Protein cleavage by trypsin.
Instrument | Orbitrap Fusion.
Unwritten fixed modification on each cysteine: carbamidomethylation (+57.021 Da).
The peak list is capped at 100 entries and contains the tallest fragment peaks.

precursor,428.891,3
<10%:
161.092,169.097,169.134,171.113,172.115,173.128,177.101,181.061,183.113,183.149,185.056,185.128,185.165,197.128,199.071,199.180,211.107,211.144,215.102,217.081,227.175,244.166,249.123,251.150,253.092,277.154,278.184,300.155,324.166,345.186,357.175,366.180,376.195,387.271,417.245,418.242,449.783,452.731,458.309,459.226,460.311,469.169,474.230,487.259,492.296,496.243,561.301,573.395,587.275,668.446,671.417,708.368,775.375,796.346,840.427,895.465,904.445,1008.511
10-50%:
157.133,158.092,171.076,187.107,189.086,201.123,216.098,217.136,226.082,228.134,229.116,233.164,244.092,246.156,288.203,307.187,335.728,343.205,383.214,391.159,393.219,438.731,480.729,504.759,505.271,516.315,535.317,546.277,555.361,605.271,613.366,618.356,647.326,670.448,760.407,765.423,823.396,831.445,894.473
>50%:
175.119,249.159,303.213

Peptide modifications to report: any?
No modifications to list.

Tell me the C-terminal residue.
That is arginine (R).

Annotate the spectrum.
158.092	y1-NH3+
175.119	y1+
249.159	a2+
277.154	b2+
303.213	y2+
357.175	int. LNE
383.214	y6++
391.159	int. NEF
418.242	y3+
438.731	y7-H2O++
487.259	y4-H2O+
496.243	y8-NH3++
504.759	y8++
505.271	y4+
561.301	y9++
618.356	y5+
765.423	y6+
894.473	y7+
1008.511	y8+

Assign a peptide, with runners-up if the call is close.
  YLNEFLSDKR | 99%
Another precursor seems to contribute: GAVDLALTYHAR, charge 3, m/z 429.57; its peaks: b3+ 228.134, y2+ 246.156, y4+ 546.277, y5+ 647.326, y6+ 760.407, y7+ 831.445